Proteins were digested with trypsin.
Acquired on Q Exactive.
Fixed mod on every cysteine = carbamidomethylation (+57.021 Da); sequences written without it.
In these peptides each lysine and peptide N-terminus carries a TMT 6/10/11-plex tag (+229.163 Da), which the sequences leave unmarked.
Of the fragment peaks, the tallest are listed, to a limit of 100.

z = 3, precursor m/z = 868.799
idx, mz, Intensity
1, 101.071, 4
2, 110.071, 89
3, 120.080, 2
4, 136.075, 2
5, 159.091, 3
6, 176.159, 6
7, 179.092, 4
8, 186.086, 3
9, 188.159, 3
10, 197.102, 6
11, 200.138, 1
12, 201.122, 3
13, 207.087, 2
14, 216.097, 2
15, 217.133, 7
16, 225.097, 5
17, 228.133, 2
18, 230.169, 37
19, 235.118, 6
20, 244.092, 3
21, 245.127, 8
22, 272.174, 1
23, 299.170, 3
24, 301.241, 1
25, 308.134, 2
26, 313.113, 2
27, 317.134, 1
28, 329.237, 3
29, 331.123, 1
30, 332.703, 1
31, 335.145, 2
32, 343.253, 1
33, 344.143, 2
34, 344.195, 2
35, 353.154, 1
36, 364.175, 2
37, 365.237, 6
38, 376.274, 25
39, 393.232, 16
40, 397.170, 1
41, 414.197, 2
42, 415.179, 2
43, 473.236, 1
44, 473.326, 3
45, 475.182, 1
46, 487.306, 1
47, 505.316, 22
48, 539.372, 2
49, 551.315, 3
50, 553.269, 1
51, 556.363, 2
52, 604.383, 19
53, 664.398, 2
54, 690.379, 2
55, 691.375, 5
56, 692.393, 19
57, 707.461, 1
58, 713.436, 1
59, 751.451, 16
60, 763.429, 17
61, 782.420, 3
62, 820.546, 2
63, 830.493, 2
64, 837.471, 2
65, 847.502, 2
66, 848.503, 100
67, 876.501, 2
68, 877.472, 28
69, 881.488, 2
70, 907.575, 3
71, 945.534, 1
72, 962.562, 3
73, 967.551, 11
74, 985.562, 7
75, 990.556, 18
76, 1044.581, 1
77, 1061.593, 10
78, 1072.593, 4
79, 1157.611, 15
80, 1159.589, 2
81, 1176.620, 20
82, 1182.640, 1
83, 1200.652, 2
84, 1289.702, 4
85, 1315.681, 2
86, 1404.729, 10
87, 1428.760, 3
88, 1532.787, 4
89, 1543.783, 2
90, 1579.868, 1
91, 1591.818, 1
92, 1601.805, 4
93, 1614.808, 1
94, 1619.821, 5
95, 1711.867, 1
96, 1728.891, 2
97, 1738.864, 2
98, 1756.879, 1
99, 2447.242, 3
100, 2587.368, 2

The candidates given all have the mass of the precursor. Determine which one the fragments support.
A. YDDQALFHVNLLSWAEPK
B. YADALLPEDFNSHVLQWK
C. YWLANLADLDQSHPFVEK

C; YWLANLADLDQSHPFVEK.

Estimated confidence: confident
Fragment annotation: Imm-Q at 101.071 | Imm-H at 110.071 | Imm-F at 120.080 | Imm-Y at 136.075 | Imm-W at 159.091 | AN internal at 186.086 | SH-CO internal at 197.102 | NL-CO internal at 200.138 | SH-H2O internal at 207.087 | QS internal at 216.097 | PF-CO internal at 217.133 | SH internal at 225.097 | NL internal at 228.133 | cleaved tag at 230.169 | HP internal at 235.118 | DQ internal at 244.092 | PF internal at 245.127 | LAN internal at 299.170 | DQS-H2O internal at 313.113 | DQS internal at 331.123 | QSH-H2O internal at 335.145 | DLD internal at 344.143 | PFV internal at 344.195 | QSH internal at 353.154 | a1 at 365.237 | y1 at 376.274 | b1 at 393.232 | NLAD internal at 414.197 | ADLD internal at 415.179 | PFVE internal at 473.236 | y2-H2O at 487.306 | y2 at 505.316 | a2 at 551.315 | y3 at 604.383 | a3 at 664.398 | b3 at 692.393 | y4 at 751.451 | b4 at 763.429 | y5-H2O at 830.493 | y5 at 848.503 | b5 at 877.472 | a6 at 962.562 | y6-H2O at 967.551 | y6 at 985.562 | b6 at 990.556 | b7 at 1061.593 | y7 at 1072.593 | b8-NH3 at 1159.589 | b8 at 1176.620 | y8-H2O at 1182.640 | y8 at 1200.652 | b9 at 1289.702 | y9 at 1315.681 | b10 at 1404.729 | y10 at 1428.760 | b11 at 1532.787 | y11 at 1543.783 | a12 at 1591.818 | b12-H2O at 1601.805 | b12 at 1619.821 | a13 at 1728.891 | b13-H2O at 1738.864 | b13 at 1756.879